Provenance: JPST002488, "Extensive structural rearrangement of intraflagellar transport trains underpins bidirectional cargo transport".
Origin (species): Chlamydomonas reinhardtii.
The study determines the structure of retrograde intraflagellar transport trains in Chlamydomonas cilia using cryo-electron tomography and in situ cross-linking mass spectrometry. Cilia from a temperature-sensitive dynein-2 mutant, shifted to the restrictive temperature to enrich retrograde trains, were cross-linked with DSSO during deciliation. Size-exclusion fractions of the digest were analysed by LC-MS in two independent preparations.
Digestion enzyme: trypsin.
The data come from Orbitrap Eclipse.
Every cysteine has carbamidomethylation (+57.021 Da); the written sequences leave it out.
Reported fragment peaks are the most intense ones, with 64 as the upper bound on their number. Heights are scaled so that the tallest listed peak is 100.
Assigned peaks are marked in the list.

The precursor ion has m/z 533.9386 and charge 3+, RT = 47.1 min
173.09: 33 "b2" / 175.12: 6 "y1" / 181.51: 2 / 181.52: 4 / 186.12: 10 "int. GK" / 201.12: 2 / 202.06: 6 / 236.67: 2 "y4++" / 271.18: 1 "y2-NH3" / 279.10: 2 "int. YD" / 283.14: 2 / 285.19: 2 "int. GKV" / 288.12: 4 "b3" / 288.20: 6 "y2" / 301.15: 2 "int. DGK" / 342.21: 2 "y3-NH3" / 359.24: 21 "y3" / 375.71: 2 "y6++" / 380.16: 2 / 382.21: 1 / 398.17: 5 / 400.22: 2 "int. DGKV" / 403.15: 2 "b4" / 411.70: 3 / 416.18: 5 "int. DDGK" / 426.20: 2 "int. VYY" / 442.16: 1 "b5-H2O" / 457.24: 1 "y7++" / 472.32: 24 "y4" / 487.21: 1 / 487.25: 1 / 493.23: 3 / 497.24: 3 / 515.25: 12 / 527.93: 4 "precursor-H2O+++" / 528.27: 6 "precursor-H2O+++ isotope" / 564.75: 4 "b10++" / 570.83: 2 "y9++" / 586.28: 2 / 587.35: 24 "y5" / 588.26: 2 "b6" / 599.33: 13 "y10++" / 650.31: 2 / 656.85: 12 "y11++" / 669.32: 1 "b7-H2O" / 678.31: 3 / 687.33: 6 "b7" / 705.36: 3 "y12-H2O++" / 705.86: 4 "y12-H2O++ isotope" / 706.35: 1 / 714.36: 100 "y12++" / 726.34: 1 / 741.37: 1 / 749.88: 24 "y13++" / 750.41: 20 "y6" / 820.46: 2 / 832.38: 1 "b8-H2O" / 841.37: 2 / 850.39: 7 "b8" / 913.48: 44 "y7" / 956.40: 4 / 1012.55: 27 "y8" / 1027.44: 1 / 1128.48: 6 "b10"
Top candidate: TADDGKVYYDIAIR [almost certain]
Modifications: none
Chemical formula: C71H110N18O24
Calculated mass: 1598.7940 Da
Explained intensity: 87%
Bond coverage: 13 of 13
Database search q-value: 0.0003
Observed mass: 1598.794 Da
Stretches of unproven order: none